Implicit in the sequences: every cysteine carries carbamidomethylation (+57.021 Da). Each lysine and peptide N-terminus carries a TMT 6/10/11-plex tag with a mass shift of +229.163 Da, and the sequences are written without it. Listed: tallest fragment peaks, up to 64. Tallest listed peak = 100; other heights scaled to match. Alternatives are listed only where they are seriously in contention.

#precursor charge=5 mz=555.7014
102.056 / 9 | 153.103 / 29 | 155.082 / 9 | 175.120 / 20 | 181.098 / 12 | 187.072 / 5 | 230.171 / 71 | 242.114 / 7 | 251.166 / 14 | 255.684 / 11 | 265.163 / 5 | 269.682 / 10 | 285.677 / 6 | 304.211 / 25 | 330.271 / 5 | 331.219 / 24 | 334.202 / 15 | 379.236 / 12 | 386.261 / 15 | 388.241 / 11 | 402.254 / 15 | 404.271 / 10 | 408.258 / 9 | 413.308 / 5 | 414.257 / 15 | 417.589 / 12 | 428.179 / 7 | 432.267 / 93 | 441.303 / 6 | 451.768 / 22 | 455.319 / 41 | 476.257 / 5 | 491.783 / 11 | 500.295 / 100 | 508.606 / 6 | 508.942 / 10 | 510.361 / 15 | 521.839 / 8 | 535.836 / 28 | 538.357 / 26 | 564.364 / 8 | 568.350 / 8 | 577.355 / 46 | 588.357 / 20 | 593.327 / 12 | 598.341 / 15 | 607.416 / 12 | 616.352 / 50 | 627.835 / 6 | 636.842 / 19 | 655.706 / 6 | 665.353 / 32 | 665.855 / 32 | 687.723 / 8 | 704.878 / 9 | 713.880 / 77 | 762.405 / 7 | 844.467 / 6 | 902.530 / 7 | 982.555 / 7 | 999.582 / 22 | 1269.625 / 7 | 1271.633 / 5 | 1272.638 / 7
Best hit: TTPSPKT(+79.97)PPGSGEPPKSGER
Chance of being right: 0.98
PTMs: phosphorylation on T7
Elemental formula: C109[13C]12H200N28[15N]3O40P
Calculated monoisotopic mass: 2773.4620 Da
Precursor error: +3.1 ppm
Source protein: Microtubule-associated protein tau (Mapt, P10637)
Organism: Mus musculus
Residues the ladder does not order: P3-S4, P5-K6, G12-E13, P15-S17, G18-E19
Ion assignments: {"500.295": "y(7)++", "432.267": "b(2)", "713.880": "y(12)++", "230.171": "whole tag", "616.352": "b(4)", "577.355": "b(7)-H3PO4++", "455.319": "PK internal", "665.855": "y(11)++ M+1", "665.353": "y(11)++", "535.836": "b(6)++", "331.219": "b(1)", "999.582": "y(7)", "451.768": "y(6)++", "175.120": "y(1)", "588.357": "a(4)", "636.842": "y(10)++", "598.341": "b(4)-H2O", "414.257": "b(2)-H2O", "593.327": "y(9)++", "181.098": "y(3)++", "491.783": "y(7)-NH3++", "404.271": "a(2)", "508.942": "y(13)+++ M+1", "102.056": "imm(E)", "704.878": "y(12)-H2O++", "155.082": "PG internal", "982.555": "y(7)-NH3", "242.114": "PGS internal", "762.405": "y(13)++", "902.530": "y(6)", "428.179": "PGSGE internal", "627.835": "y(10)-H2O++", "508.606": "y(13)+++", "476.257": "y(12)+++", "187.072": "GE internal"}

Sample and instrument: Biological source: Mus musculus. Conditions of this sample: method: TMT labelled, phosphopeptide enrichment, LC-MS/MS. Protease: trypsin. Fragmentation mode: HCD.